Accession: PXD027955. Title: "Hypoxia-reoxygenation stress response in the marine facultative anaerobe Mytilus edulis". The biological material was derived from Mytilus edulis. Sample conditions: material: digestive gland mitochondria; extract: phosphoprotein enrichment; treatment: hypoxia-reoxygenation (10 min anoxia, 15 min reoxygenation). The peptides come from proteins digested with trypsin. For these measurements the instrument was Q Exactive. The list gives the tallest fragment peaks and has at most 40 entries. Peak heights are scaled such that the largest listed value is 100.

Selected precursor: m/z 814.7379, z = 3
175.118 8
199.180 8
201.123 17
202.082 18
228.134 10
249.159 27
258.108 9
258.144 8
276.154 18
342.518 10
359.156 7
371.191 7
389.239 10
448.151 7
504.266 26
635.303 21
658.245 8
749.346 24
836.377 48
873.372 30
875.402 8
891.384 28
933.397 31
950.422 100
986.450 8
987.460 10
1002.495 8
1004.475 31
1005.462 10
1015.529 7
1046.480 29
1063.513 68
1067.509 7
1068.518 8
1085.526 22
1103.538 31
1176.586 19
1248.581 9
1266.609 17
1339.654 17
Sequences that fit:
* SGTTWTQEIVYLINSNMDIEK (prob. 0.90)
PTMs: none; Monoisotopic mass: 2441.1784 Da; Matched intensity: 84%; Bond coverage: 12 of 20; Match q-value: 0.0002; Protein: Sulfotransferase domain-containing protein (MEDL_15578, A0A8S3R715); Location: 167-187; Species: Mytilus edulis; Order not shown by the fragments: S1-E8, E20-K21
Interpreted peaks:
- y2, 276.154
- y3, 389.239
- y4, 504.266
- y5, 635.303
- y6, 749.346
- y7, 836.377
- y8, 950.422
- y9, 1063.513
- y10, 1176.586
- y11, 1339.654
- b8, 891.384
- b9, 1004.475
- b10, 1103.538
- b11, 1266.609
- y2-H2O, 258.144
- y8-NH3, 933.397
- y9-NH3, 1046.480
- b8-H2O, 873.372
- b9-H2O, 986.450
- b9-NH3, 987.460
- b10-H2O, 1085.526
- b11-H2O, 1248.581
- int(NS), 202.082
- int(IN), 228.134
- int(QE), 258.108
- int(TQE), 359.156
- int(QEI), 371.191
- int(SNMD), 448.151